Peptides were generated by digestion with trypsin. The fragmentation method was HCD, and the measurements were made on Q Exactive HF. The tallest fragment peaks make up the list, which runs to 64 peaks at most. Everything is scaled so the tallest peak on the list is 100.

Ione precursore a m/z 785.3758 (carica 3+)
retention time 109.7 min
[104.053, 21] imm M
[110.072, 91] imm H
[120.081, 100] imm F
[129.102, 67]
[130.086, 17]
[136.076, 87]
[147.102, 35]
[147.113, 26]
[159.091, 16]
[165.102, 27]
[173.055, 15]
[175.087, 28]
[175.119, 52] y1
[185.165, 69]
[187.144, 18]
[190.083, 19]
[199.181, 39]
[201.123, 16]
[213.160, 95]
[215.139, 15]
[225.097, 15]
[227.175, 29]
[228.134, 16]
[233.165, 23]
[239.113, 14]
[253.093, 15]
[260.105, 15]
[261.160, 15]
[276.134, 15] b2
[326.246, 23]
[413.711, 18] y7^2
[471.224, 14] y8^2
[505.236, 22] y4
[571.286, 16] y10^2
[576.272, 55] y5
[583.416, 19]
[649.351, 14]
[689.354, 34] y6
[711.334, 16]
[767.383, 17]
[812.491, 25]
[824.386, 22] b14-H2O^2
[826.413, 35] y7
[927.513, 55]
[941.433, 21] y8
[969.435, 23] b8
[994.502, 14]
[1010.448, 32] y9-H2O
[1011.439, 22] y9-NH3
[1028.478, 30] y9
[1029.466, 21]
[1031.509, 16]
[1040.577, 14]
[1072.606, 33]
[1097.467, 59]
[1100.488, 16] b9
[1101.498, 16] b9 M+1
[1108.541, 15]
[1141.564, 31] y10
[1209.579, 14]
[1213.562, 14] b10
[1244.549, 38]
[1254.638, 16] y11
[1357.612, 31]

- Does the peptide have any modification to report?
  Nope.

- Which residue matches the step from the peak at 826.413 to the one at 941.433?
  Gap of 115.020 observed, consistent with residue mass 115.027 for aspartate (D).

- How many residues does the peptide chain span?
  Residues: 20.

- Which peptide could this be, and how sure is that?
  FQDHVDNLMLLSDHLASNER [90%]